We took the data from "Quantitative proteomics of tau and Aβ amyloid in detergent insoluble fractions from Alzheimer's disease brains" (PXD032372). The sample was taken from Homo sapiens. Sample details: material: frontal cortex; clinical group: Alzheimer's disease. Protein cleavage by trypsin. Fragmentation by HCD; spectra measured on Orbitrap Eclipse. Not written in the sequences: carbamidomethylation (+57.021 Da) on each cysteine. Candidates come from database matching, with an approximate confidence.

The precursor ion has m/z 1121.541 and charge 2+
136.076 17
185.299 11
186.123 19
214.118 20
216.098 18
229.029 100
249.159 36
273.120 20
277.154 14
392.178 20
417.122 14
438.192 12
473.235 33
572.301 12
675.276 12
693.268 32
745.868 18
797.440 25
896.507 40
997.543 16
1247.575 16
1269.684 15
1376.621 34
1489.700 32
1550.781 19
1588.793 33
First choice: LYDEGDPSEKLELVTGTNVY - 90%
Calculated mass: 2241.0689 Da
Bonds covered: 7 of 19
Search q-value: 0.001
Measured neutral mass: 2241.067 Da
Cleavage: one end was not made by the enzyme
Peak identities:
136.076 17 imm Y
185.299 11 unassigned
186.123 19 unassigned
214.118 20 unassigned
216.098 18 unassigned
229.029 100 unassigned
249.159 36 a2
273.120 20 internal GTN
277.154 14 b2
392.178 20 b3
417.122 14 internal DEGD
438.192 12 unassigned
473.235 33 unassigned
572.301 12 unassigned
675.276 12 unassigned
693.268 32 b6
745.868 18 unassigned
797.440 25 unassigned
896.507 40 unassigned
997.543 16 unassigned
1247.575 16 b11
1269.684 15 unassigned
1376.621 34 b12
1489.700 32 b13
1550.781 19 unassigned
1588.793 33 b14